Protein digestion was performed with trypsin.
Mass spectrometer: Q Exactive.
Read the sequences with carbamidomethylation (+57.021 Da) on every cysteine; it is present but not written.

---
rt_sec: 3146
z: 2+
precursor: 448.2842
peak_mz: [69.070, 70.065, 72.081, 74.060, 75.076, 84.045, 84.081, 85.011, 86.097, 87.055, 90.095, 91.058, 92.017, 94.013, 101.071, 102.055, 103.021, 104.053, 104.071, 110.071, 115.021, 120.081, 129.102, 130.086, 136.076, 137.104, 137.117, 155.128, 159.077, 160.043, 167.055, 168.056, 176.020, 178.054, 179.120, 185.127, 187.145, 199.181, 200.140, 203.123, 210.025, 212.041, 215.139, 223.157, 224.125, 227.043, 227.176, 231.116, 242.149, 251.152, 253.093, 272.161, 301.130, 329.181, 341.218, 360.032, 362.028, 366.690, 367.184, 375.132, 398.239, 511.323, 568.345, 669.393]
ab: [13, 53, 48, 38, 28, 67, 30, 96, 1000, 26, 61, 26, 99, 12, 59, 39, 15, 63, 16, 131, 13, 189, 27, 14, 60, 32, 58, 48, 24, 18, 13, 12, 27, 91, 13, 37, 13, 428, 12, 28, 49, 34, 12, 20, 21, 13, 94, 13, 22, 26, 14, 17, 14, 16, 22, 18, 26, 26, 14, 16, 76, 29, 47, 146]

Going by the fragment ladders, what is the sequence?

Since the precursor at m/z 448.2842 has charge 2+, its neutral mass is 894.554 Da.

y series, reading in from the C-terminus, initial value water plus a proton (19.018):
y1 185.127: +166.109 = R(+10.01)
y2 242.149: +57.022 = G
y3 341.218: +99.069 = V
y4 398.239: +57.021 = G
y5 511.323: +113.084 = L/I
y6 568.345: +57.022 = G
y7 669.393: +101.048 = T
The whole peptide (MH+) lies 226.17 above the last y ion, matching a mass that would fit L/I + L/I

Putting the steps together: (226.17 Da)TGLGVGR[Label:13C(6)15N(4)]. This is not a full sequence. L stands for leucine or isoleucine, which have the same mass.

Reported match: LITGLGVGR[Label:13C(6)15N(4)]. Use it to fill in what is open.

The gap of 226.17 is LI, calculated 226.168.
Calculated mass 894.553 Da; observed 894.554 Da.

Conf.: very strong
Assignments:
| m/z | ion |
|---|---|
| 185.127 | y1 |
| 242.149 | y2 |
| 341.218 | y3 |
| 398.239 | y4 |
| 511.323 | y5 |
| 568.345 | y6 |
| 669.393 | y7 |
| 227.176 | b2 |
| 199.181 | a2 |
| 159.077 | internal TG |
| 187.145 | internal IT-CO |
| 215.139 | internal IT |
| 272.161 | internal ITG |
| 329.181 | internal TGLG |
| 72.081 | imm(V) |
| 74.060 | imm(T) |
| 86.097 | imm(L/I) |